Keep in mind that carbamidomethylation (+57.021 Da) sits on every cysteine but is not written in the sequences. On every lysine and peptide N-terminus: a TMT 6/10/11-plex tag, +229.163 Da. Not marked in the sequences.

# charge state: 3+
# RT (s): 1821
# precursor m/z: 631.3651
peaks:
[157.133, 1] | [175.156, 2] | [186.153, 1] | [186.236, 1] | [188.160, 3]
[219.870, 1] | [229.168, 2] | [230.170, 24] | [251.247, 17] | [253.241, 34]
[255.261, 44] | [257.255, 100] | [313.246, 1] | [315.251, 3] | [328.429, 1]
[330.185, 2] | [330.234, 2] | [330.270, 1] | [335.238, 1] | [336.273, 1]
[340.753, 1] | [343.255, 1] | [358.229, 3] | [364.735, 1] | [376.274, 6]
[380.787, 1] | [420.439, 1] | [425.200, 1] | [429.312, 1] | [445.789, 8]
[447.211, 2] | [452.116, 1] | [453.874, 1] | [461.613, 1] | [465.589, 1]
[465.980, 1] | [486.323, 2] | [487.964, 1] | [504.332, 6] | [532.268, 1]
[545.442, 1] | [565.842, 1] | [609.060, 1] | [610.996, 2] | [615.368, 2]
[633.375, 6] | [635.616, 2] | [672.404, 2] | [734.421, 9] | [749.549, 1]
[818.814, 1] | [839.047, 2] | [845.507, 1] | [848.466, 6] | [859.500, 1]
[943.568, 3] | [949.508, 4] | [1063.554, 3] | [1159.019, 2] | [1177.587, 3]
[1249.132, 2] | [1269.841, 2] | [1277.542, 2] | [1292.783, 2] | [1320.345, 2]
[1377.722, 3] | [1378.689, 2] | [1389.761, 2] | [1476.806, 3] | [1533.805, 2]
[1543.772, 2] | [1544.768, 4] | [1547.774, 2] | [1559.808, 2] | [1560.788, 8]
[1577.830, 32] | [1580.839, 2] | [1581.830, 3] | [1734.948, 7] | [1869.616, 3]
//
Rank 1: QKNNTNTEQK
Confidence: fairly high
Alternatives: none
PTMs: only the fixed ones | Mass error: +0.2 ppm | Share of listed intensity explained: 19% | Cleavages seen: 9 of 9 | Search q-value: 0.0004 | Protein's organism: Mytilus galloprovincialis
Annotated peaks:
cleaved tag 230.170
a1 330.234
b1 358.229
y1 376.274
y2-18 486.323
y2 504.332
y3-18 615.368
y3 633.375
y4 734.421
y5 848.466
b4 943.568
y6 949.508
y7 1063.554
y8 1177.587

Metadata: This sample is of Mytilus galloprovincialis origin. Recorded for this sample: run type: fraction series; material: gills; mixed conditions: control, solvent control (acetone) and TDCPP 10 µg/L at 7 and 28 days; extract: high pH reversed-phase peptide fraction; fraction: fraction 5. Protein cleavage by trypsin. Acquisition instrument: LTQ Orbitrap Elite.